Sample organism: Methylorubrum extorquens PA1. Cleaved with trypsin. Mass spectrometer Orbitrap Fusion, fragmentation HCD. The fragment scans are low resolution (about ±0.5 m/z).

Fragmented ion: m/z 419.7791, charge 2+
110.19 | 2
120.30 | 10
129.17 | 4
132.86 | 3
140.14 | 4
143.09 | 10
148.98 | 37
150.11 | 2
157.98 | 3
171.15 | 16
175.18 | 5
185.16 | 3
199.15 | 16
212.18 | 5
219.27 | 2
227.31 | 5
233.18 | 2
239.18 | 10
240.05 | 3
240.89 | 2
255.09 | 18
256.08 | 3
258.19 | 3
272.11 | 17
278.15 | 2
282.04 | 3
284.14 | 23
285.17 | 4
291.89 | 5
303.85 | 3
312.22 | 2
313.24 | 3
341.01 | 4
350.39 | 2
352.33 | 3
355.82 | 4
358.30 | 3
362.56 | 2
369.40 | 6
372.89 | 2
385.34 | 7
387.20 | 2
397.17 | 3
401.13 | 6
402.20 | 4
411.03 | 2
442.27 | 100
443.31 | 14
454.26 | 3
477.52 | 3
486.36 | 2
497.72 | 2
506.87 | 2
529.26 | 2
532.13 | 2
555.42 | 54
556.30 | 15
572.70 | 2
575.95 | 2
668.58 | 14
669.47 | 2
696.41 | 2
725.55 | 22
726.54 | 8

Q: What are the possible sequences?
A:
1) LGLIGIPR | 99%

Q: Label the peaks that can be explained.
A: 143.09 a2+ | 171.15 b2+ | 175.18 y1+ | 272.11 y2+ | 284.14 b3+ | 385.34 y3+ | 442.27 y4+ | 443.31 y4+ M+1 | 454.26 b5+ | 555.42 y5+ | 556.30 y5+ M+1 | 668.58 y6+ | 669.47 y6+ M+1 | 725.55 y7+ | 726.54 y7+ M+1